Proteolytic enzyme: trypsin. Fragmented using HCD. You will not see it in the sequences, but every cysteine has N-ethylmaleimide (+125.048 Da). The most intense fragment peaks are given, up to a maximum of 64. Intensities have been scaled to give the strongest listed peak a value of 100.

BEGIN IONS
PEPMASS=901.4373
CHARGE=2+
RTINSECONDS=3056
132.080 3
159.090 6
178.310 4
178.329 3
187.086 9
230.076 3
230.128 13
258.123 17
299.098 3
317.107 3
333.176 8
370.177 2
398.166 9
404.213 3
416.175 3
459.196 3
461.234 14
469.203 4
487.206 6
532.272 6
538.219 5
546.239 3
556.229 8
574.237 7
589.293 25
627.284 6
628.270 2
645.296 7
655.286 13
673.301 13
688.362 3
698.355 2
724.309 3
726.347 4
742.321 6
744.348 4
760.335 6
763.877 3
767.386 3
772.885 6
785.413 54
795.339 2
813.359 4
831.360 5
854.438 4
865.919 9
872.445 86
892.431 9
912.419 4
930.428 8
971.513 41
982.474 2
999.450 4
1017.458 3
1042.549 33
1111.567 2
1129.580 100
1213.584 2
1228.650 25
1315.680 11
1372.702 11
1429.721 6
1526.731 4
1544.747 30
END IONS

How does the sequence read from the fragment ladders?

The precursor has m/z 901.4373 and charge 2+, which gives a neutral mass of 1800.860 Da.

y-ion series, C-terminus onward, starting at 19.018 (water plus a proton):
y? 333.176: +314.158 = possibly K + W
y? 404.213: +71.037 = A
y? 461.234: +57.021 = G
y? 532.272: +71.038 = A
y? 589.293: +57.021 = G
y? 688.362: +99.069 = V
y? 785.413: +97.051 = P
y? 872.445: +87.032 = S
y? 971.513: +99.068 = V
y? 1042.549: +71.036 = A
y? 1129.580: +87.031 = S
y? 1228.650: +99.070 = V
y? 1315.680: +87.030 = S
y? 1372.702: +57.022 = G
y? 1429.721: +57.019 = G
y? 1544.747: +115.026 = possibly D
Delta mass, final y ion to intact peptide (MH+): 257.12 = possibly A + W, or E + K, or E + Q

Beginning at a proton (1.007), read the b ions from the N-terminus:
b2 258.123: +257.116 = possibly A + W, or E + Q
b? 831.360: +573.237 = unidentified residues
b? 930.428: +99.068 = V
b? 1017.458: +87.030 = S
b? 1213.584: +196.126 = possibly P + V
b? 1526.731: +313.147 = unidentified residues
Spacing between the final b ion and MH+ minus water: 257.13 = possibly A + W, or E + K

Given the precursor mass, the b ion at 1526.731 and the y ion at 333.176 break bonds that are 57.03 apart: G

Together the steps give <gap 257.116><gap 115.026>GGSVSAVSPVGAGAG<gap 257.13>, with each open stretch written as its mass.

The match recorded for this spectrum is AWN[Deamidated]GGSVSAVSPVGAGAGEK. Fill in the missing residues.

257.116: AW, 257.116 by calculation
115.026: N[Deamidated], 115.027 by calculation
257.13: EK, 257.138 by calculation
Calculated mass 1800.864 Da; observed 1800.860 Da.

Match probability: 99%
Identified fragments: 159.090 = W immonium, 230.076 = N[Deamidated]GG internal, 230.128 = a2, 258.123 = b2, 317.107 = N[Deamidated]GGS internal, 333.176 = y3, 404.213 = y4, 461.234 = y5, 532.272 = y6, 589.293 = y7, 655.286 = b7-H2O, 688.362 = y8, 763.877 = y18-H2O++, 772.885 = y18++, 785.413 = y9, 831.360 = b9, 854.438 = y10-H2O, 865.919 = y19++, 872.445 = y10, 892.431 = p-H2O++, 912.419 = b10-H2O, 930.428 = b10, 971.513 = y11, 999.450 = b11-H2O, 1017.458 = b11, 1042.549 = y12, 1111.567 = y13-H2O, 1129.580 = y13, 1213.584 = b13, 1228.650 = y14, 1315.680 = y15, 1372.702 = y16, 1429.721 = y17, 1526.731 = b18, 1544.747 = y18